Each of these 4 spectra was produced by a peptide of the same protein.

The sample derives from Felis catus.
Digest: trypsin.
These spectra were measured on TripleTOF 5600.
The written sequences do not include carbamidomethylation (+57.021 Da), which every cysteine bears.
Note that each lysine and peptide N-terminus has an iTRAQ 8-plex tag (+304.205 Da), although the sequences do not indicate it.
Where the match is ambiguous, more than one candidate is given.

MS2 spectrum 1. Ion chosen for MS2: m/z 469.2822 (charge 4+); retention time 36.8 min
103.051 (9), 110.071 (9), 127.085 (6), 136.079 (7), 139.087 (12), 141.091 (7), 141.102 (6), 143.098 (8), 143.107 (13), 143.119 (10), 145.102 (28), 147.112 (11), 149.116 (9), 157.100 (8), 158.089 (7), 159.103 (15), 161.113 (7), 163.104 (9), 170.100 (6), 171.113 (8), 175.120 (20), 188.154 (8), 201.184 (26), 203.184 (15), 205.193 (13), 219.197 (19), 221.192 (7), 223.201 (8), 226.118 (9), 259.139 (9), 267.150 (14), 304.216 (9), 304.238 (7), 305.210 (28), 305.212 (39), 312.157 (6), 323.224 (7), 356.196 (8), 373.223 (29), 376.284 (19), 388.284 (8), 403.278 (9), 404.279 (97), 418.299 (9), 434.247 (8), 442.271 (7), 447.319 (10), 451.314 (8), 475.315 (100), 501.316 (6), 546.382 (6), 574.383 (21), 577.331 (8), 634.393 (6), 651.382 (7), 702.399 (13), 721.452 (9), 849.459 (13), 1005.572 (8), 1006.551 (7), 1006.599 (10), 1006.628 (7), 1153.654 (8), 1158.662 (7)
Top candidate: VAVFFSNKPTR
Reliability: 99%
Other possibilities: none found
Ions assigned: 158.09 -> y1-NH3, 171.11 -> int AV, 175.12 -> y1, 259.14 -> y2-NH3, 305.21 -> cleaved tag, 356.20 -> y3-NH3, 373.22 -> y3, 376.28 -> a1, 404.28 -> b1, 434.25 -> y8+++, 447.32 -> a2, 475.32 -> b2, 546.38 -> a3, 574.38 -> b3, 577.33 -> y7++, 721.45 -> b4, 1006.60 -> y6, 1153.65 -> y7

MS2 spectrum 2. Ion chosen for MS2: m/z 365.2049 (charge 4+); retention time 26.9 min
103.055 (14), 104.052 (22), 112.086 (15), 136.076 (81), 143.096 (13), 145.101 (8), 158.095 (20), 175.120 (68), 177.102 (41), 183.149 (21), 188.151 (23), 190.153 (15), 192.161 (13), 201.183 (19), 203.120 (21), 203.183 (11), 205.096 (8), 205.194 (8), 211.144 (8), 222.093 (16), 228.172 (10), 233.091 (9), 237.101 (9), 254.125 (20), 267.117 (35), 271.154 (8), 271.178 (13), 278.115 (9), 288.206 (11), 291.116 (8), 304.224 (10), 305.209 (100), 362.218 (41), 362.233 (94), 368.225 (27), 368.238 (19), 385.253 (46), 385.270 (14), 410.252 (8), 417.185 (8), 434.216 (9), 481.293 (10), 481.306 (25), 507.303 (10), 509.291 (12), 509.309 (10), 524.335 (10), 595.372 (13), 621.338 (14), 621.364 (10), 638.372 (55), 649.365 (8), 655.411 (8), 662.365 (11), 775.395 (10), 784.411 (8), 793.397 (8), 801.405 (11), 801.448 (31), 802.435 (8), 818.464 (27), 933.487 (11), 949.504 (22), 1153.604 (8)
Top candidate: GFMYNRPLR
Reliability: 99%
Other possibilities: none found
Ions assigned: 104.05 -> imm. M, 112.09 -> imm. R-NH3, 136.08 -> imm. Y, 158.10 -> y1-NH3, 175.12 -> y1, 183.15 -> int PL-CO, 211.14 -> int PL, 271.15 -> int NR, 271.18 -> y4++, 278.12 -> int YN, 288.21 -> y2, 362.23 -> b1, 368.23 -> y3-NH3, 385.25 -> y3, 434.22 -> int YNR, 481.31 -> a2, 509.31 -> b2, 524.34 -> y4-NH3, 638.37 -> y5-NH3, 655.41 -> y5, 801.45 -> y6-NH3, 818.46 -> y6, 949.50 -> y7

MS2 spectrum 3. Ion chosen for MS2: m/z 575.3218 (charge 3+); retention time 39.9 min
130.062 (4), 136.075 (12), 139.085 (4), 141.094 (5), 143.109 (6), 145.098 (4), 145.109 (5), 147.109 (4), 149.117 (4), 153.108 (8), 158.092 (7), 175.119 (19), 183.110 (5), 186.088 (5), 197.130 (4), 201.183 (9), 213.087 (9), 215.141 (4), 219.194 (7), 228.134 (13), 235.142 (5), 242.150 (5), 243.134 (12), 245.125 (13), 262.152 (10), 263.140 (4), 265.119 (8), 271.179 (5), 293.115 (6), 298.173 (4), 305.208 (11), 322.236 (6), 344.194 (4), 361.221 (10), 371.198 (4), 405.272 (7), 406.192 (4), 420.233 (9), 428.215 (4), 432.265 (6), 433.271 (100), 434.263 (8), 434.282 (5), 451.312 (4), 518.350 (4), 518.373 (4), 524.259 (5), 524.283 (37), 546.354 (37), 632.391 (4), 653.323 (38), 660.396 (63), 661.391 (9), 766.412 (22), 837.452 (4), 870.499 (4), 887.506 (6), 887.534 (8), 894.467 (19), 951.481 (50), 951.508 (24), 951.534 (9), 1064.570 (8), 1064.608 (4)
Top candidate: QINIGGALEYVSR
Reliability: 99%
Other possibilities: none found
Ions assigned: 136.08 -> imm. Y, 158.09 -> y1-NH3, 175.12 -> y1, 186.09 -> int GGA, 215.14 -> int LE-CO, 228.13 -> int IN, 235.14 -> int YV-CO, 242.15 -> int GAL, 243.13 -> int LE, 245.13 -> y2-NH3, 262.15 -> y2, 263.14 -> int YV, 265.12 -> int EY-CO, 293.12 -> int EY, 344.19 -> y3-NH3, 361.22 -> y3, 405.27 -> a1, 433.27 -> b1, 524.28 -> y4, 546.35 -> b2, 632.39 -> a3, 653.32 -> y5, 660.40 -> b3, 766.41 -> y6, 837.45 -> y7, 870.50 -> b6-NH3, 887.53 -> b6, 894.47 -> y8, 951.48 -> y9, 1064.57 -> y10

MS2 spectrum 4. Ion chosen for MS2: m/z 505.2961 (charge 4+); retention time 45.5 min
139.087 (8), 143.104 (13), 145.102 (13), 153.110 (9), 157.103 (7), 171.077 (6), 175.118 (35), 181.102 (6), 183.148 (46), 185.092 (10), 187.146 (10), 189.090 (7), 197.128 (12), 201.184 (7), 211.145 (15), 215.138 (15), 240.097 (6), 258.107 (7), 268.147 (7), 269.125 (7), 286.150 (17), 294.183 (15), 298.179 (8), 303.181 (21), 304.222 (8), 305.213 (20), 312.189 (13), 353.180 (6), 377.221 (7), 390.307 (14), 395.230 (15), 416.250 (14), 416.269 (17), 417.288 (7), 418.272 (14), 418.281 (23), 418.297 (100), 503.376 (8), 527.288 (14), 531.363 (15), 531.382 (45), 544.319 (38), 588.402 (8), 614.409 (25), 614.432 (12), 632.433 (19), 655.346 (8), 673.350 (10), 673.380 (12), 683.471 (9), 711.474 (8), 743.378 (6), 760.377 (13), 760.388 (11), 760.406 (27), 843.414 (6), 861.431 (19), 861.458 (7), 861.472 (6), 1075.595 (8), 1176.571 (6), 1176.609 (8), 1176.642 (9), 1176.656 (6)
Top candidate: LLTPITTLTSEQIQR
Reliability: 99%
Other possibilities: none found
Ions assigned: 175.12 -> y1, 183.15 -> int PI-CO, 187.15 -> int LT-CO, 197.13 -> int LT-H2O, 211.15 -> int PI, 215.14 -> int LT, 240.10 -> int EQ-H2O, 258.11 -> int EQ, 286.15 -> y2-NH3, 303.18 -> y2, 305.21 -> cleaved tag, 390.31 -> a1, 416.27 -> y3, 418.30 -> b1, 503.38 -> a2, 527.29 -> y4-NH3, 531.38 -> b2, 544.32 -> y4, 614.41 -> b3-H2O, 632.43 -> b3, 655.35 -> y5-H2O, 673.35 -> y5, 711.47 -> b4-H2O, 743.38 -> y6-NH3, 760.39 -> y6, 861.43 -> y7, 1075.60 -> y9, 1176.61 -> y10

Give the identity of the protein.
Collagen type VI alpha 3 chain (COL6A3, A0ABI7X184).